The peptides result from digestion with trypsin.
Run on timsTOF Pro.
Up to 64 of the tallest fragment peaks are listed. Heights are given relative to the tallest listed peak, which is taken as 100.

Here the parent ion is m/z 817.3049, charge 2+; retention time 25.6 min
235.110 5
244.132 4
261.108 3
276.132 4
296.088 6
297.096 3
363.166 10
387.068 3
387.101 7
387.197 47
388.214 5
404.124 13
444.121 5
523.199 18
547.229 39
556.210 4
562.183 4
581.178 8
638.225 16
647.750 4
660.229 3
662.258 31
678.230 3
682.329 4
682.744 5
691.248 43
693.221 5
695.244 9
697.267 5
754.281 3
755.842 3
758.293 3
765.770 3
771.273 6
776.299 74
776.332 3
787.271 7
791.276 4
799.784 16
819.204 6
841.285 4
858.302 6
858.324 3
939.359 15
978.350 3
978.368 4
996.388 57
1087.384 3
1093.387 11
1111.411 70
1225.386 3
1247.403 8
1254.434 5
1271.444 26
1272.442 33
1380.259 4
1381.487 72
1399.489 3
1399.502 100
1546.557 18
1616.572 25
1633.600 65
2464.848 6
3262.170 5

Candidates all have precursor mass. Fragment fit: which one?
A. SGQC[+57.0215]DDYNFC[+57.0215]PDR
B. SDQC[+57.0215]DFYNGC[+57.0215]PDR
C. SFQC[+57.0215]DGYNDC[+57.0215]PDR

Selected: C, SFQC[+57.0215]DGYNDC[+57.0215]PDR. b and y ions matched to peaks: 5 for A, 5 for B and 19 for C.

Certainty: 99%
Peak assignments: y3 +PDR = 387.197, y4 +C[+57.0215] = 547.229, y5 +D = 662.258, y6 +N = 776.299, y7 +Y = 939.359, y8 +G = 996.388, y9 +D = 1111.411, y9^2 = 556.210, y10 +C[+57.0215] = 1271.444, y11 +Q = 1399.502, y12 +F = 1546.557, b2 +SF = 235.110, b3 +Q = 363.166, b4 +C[+57.0215] = 523.199, b5 +D = 638.225, b6 +G = 695.244, b7 +Y = 858.302, b9 +ND = 1087.384, b10 +C[+57.0215] = 1247.403, y6-18 = 758.293, y8-18 = 978.368, y9-18 = 1093.387, y10-17 = 1254.434, y11-18 = 1381.487, y11-18^2 = 691.248, b6-17 = 678.230, b7-17 = 841.285, precursor = 1633.600, int. FQ = 276.132, int. QC[+57.0215]D = 404.124, y10 iso1 = 1272.442